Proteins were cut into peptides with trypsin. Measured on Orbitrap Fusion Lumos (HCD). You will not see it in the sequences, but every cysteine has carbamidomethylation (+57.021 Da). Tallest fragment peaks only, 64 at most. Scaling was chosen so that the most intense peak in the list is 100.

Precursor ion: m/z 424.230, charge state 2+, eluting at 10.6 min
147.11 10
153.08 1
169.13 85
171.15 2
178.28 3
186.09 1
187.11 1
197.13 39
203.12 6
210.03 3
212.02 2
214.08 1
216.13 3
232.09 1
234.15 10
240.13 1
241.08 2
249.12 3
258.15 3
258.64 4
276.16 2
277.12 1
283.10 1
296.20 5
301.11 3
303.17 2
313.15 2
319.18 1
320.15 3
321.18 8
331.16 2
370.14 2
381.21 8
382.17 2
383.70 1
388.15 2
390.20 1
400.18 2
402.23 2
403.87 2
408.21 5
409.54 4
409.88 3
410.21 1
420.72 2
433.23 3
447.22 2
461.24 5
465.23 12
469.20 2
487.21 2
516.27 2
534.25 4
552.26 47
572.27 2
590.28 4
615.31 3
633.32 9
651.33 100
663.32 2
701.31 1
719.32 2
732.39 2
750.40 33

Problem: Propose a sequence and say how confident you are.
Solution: PVVSGSSSK (prob. 99%)

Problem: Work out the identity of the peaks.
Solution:
651.33,y7
169.13,a2
552.26,y6
197.13,b2
750.40,y8
465.23,y5
147.11,y1
234.15,y2
633.32,y7-18
321.18,y3
296.20,b3
408.21,y4
534.25,y6-18
216.13,y2-18
732.39,y8-18
331.16,VSGS internal
447.22,y5-18
303.17,y3-18
232.09,SGS internal
390.20,y4-18
187.11,VS internal
214.08,SGS-18 internal

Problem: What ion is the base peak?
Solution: m/z 651.33 = y7; the last 7 residues (VSGSSSK), charge 1+.